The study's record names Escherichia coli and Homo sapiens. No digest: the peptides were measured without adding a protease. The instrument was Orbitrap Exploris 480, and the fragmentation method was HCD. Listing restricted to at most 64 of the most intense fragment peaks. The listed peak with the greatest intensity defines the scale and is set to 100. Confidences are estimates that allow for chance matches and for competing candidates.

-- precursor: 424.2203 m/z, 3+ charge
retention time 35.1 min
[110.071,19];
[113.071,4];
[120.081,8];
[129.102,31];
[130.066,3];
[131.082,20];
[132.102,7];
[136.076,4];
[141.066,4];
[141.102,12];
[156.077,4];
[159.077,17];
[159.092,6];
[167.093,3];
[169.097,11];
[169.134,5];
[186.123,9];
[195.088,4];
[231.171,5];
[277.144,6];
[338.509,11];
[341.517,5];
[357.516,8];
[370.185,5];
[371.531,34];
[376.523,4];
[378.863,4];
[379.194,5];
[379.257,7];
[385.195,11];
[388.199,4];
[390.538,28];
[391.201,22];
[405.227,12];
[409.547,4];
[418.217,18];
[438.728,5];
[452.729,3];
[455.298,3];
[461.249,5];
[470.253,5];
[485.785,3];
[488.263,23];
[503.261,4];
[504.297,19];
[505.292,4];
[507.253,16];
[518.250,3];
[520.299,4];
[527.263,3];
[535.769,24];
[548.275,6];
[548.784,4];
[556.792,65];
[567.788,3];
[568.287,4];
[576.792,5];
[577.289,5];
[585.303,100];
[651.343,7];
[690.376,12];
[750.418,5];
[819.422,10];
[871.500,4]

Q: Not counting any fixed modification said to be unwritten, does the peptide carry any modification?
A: None.

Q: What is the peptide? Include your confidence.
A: TGHREWVRMV, probability 99%

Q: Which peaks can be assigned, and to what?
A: Imm-H = 110.071, a2 = 131.082, b2-H2O = 141.066, b2 = 159.077, Imm-W = 159.092, int. GH-CO = 167.093, int. GH = 195.088, y8(3+) = 371.531, y3-NH3 = 388.199, y9(3+) = 390.538, y3 = 405.227, precursor-H2O(3+) = 418.217, y7(2+) = 488.263, y4 = 504.297, y8-NH3(2+) = 548.275, y8(2+) = 556.792, b9-H2O(2+) = 568.287, y9-NH3(2+) = 576.792, b9(2+) = 577.289, y9(2+) = 585.303, y5 = 690.376, y6 = 819.422